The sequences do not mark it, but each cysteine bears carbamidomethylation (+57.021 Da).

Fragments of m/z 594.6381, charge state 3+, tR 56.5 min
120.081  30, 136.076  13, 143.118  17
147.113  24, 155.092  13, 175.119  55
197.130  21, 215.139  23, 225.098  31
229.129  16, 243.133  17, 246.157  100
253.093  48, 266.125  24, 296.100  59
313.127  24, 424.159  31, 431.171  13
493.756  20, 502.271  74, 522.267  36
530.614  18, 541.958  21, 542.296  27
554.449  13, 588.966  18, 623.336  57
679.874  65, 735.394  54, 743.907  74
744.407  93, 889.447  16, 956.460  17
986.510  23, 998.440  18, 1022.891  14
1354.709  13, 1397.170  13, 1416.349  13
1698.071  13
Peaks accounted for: 120.081 = imm. F, 175.119 = y1, 215.139 = int LE-CO, 229.129 = y2-NH3, 243.133 = int LE, 246.157 = y2, 266.125 = int HQ, 296.100 = b2, 424.159 = b3, 493.756 = y8-NH3++, 502.271 = y8++, 522.267 = y4, 541.958 = y13+++, 542.296 = y13+++ isotope, 588.966 = p-NH3+++, 623.336 = y10++, 679.874 = y11++, 735.394 = y12-NH3++, 743.907 = y12++, 744.407 = y12++ isotope, 889.447 = y7-NH3, 986.510 = y8-NH3
Best match: [Carbamyl]-DHQLLEPIRDFEAR
Estimated probability: 99%
Runners-up: none
Chemical formula: C77H120N24O25; Monoisotopic mass: 1780.8856 Da; Matched intensity: 74%; Cleavages seen: 8 of 13; Protein: Tripartite motif-containing protein 29 (TRIM29, Q14134); Residues: 210-223; Protein's organism: Homo sapiens; Residues whose order the peaks leave open: L5-E6, P7-D10, F11-E12

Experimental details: Material from Homo sapiens was analysed. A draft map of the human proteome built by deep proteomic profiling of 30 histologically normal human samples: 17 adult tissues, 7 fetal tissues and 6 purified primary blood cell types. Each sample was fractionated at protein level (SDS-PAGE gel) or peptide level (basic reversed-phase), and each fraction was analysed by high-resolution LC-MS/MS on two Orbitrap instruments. The sample: clinical group: histologically normal; time: adult; material: esophagus; extract: basic reversed-phase peptide fractionation; method: basic reversed-phase fractionation, LTQ Orbitrap Elite; fraction: 05. Digested with trypsin. Fragment ions were generated by HCD.